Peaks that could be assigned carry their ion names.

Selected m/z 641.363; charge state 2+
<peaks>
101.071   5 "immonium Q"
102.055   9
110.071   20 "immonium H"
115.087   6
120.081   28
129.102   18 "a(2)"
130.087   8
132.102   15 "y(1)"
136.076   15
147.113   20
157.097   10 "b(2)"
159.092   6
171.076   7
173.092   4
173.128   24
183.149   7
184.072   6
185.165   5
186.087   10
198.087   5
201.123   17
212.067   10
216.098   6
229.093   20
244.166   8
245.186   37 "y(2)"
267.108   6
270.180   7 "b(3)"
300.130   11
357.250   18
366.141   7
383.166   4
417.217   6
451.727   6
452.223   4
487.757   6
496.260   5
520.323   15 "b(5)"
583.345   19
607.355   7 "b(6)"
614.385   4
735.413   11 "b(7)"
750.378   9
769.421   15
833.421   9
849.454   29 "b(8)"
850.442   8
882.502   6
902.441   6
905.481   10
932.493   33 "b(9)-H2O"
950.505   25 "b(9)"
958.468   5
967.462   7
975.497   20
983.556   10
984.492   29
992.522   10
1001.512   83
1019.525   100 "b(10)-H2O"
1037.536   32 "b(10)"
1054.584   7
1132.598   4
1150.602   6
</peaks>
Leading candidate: VGLLHSQNTSLI
Reliability: low
Close rivals: VGLLHSQNTSLL, low
Precursor neutral mass: 1280.711 Da

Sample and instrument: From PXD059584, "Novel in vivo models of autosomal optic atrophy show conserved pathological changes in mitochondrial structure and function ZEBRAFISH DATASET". The sample was taken from Danio rerio. Recorded for this sample: material: larval heads. Protease used: trypsin. Acquired on Q Exactive. These are deconvoluted peaks, so an ion of higher charge, the precursor included, can appear at its 1+ m/z.